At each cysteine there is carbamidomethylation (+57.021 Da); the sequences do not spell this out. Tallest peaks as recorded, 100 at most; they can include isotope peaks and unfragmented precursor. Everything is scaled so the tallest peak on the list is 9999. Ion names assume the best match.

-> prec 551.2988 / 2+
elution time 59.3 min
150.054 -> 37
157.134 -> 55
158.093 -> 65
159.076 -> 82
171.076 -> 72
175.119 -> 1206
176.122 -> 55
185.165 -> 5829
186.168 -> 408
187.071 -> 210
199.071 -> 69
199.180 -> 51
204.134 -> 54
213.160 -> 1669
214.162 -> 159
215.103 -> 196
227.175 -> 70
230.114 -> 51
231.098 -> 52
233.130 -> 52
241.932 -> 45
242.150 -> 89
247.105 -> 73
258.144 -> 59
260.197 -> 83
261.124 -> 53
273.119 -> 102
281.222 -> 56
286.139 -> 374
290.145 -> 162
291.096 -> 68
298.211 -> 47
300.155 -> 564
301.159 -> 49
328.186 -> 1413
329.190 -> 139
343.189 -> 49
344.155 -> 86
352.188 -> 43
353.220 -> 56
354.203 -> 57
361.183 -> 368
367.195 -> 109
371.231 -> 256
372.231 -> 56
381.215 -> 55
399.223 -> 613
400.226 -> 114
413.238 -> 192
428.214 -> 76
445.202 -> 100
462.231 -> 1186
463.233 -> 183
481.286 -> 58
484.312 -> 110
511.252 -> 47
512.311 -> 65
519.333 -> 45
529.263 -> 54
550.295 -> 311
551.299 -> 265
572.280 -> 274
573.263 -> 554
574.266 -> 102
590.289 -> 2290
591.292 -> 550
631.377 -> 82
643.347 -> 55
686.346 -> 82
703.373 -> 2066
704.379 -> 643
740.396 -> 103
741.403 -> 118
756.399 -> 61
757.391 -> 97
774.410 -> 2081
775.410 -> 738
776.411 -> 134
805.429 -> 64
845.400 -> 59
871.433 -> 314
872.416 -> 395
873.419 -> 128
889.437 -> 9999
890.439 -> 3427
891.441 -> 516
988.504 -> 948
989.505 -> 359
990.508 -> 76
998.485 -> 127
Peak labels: 158.093 y1-NH3+ | 159.076 internal DA-CO | 175.119 y1+ | 176.122 y1+ 13C | 185.165 a2+ | 186.168 a2+ 13C | 187.071 internal DA | 213.160 b2+ | 214.162 b2+ 13C | 215.103 internal VD | 230.114 internal QT | 242.150 internal LQ | 273.119 y2-NH3+ | 286.139 internal VDA | 290.145 y2+ | 300.155 internal DAL | 301.159 internal DAL 13C | 328.186 b3+ | 329.190 b3+ 13C | 343.189 y6-H2O++ | 344.155 y3-NH3+ | 352.188 y6++ | 361.183 y3+ | 371.231 a4+ | 372.231 a4+ 13C | 381.215 b4-H2O+ | 399.223 b4+ | 400.226 b4+ 13C | 428.214 internal DALQ | 445.202 y4-NH3+ | 462.231 y4+ | 463.233 y4+ 13C | 484.312 a5+ | 512.311 b5+ | 551.299 parent++ | 572.280 y5-H2O+ | 573.263 y5-NH3+ | 574.266 y5-NH3+ 13C | 590.289 y5+ | 591.292 y5+ 13C | 686.346 y6-NH3+ | 703.373 y6+ | 704.379 y6+ 13C | 756.399 y7-H2O+ | 757.391 y7-NH3+ | 774.410 y7+ | 775.410 y7+ 13C | 776.411 y7+ 13C2 | 871.433 y8-H2O+ | 872.416 y8-NH3+ | 873.419 y8-NH3+ 13C | 889.437 y8+ | 890.439 y8+ 13C | 891.441 y8+ 13C2 | 988.504 y9+ | 989.505 y9+ 13C | 990.508 y9+ 13C2
Peptide: LVDALQTADR (0.99)
Modified residues: none | Elemental formula: C46H80N14O17 | Mass error: +0.4 ppm | Intensity explained: 94% | Cleavages seen: 9 of 9 | Organism: Aquifex aeolicus | Order taken from the database: none

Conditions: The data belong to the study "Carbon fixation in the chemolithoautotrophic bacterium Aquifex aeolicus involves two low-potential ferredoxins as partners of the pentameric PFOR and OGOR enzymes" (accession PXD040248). The biological source of the sample is Aquifex aeolicus. Sample details: strain: VF5; material: cells; medium: SME mineral medium with thiosulfate under H2/CO2; time: late exponential phase; extract: total protein extract (5% SDS), S-Trap digestion. Enzymatic digestion was performed using trypsin. How were the spectra acquired? On Q Exactive, using HCD.